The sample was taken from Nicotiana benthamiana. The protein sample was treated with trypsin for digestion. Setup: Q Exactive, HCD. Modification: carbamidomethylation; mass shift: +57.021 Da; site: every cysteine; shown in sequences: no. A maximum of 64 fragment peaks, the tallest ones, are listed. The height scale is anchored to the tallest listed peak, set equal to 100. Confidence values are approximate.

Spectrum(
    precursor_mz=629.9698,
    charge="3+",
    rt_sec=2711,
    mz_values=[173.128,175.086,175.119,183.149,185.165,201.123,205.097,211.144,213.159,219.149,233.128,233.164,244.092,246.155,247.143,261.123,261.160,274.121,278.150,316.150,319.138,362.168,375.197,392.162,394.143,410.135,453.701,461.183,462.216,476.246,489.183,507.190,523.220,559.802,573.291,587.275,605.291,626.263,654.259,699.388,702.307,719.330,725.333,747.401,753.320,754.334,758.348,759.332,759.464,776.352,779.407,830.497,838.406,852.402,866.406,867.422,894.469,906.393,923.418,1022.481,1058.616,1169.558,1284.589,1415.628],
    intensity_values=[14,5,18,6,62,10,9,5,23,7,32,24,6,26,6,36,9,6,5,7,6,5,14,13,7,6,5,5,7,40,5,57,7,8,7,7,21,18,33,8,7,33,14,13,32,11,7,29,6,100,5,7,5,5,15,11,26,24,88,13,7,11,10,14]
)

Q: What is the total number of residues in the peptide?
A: Residues: 16.

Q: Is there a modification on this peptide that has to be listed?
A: Negative.

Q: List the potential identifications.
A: VLPYMDFVFGNETEAR (0.99)

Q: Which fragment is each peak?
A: 175.119 is y1, 183.149 is int LP-CO, 185.165 is a2, 205.097 is int FG, 211.144 is int LP, 213.159 is b2, 219.149 is int FV-CO, 233.128 is int PY-CO, 244.092 is int NE, 246.155 is y2, 247.143 is int FV, 261.123 is int PY, 319.138 is int FGN, 362.168 is int DFV, 375.197 is y3, 392.162 is int PYM, 394.143 is int MDF, 410.135 is int YMD, 453.701 is y8-NH3(2+), 462.216 is y8(2+), 476.246 is y4, 507.190 is int PYMD, 587.275 is y5-H2O, 605.291 is y5, 654.259 is int PYMDF, 702.307 is y6-NH3, 719.330 is b6, 758.348 is y7-H2O, 759.332 is y7-NH3, 776.352 is y7, 866.406 is b7, 906.393 is y8-NH3, 923.418 is y8, 1022.481 is y9, 1169.558 is b10, 1284.589 is y11, 1415.628 is y12

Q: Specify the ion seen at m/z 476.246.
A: You are looking at y4 at m/z 476.246, which corresponds to the last 4 residues (TEAR), charge 1+.

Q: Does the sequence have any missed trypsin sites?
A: None.

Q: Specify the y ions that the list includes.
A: y1, y2, y3, y4, y5, y7, y8, y9, y11 and y12.